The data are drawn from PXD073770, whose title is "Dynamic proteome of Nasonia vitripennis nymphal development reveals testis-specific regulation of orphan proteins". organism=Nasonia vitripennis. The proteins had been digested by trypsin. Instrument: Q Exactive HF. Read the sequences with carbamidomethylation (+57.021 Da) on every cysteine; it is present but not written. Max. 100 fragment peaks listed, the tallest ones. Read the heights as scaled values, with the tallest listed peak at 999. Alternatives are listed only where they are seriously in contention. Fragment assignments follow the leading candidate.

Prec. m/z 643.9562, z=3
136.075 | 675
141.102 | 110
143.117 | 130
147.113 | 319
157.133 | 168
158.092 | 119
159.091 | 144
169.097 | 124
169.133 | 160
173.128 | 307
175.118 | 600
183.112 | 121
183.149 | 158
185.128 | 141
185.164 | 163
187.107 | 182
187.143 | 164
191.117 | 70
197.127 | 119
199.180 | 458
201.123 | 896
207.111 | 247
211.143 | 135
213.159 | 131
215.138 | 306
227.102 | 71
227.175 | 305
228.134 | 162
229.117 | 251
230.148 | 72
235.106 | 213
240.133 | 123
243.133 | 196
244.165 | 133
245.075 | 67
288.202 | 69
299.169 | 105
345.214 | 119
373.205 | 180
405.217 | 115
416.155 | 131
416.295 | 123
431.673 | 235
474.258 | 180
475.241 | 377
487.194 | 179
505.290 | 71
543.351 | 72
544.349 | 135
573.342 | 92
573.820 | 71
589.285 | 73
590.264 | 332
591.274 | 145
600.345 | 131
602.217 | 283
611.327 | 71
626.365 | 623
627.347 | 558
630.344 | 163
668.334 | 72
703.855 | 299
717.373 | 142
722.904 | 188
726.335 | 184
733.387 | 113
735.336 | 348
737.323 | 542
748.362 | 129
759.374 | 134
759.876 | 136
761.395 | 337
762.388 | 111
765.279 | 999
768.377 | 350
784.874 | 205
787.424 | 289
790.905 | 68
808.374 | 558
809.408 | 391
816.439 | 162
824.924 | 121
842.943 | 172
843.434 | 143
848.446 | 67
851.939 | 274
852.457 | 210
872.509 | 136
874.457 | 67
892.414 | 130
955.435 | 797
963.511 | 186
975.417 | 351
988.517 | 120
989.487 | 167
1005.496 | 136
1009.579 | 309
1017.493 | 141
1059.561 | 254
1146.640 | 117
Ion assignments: 136.08 = immonium Y, 158.09 = y1-NH3+, 175.12 = y1+, 416.16 = b3+, 431.67 = b7++, 475.24 = y3+, 487.19 = b4+, 590.26 = y4+, 602.22 = b5+, 737.32 = y5+, 765.28 = b6+, 808.37 = y6+, 955.44 = y7+, 975.42 = b8+
Plausible peptides: {"DYHADYPIFAFDYHR": "very high"}
Mods: none; Monoisotopic mass: 1928.8482 Da; Intensity explained: 28%; Backbone bonds with an ion: 11 of 14; From protein: Uncharacterized protein (107980893, A0A7M7IQM1); Residues: 145-159; Species: Nasonia vitripennis; Precursor neutral mass: 1928.847 Da; Residues whose order the peaks leave open: D1-H3, Y13-H14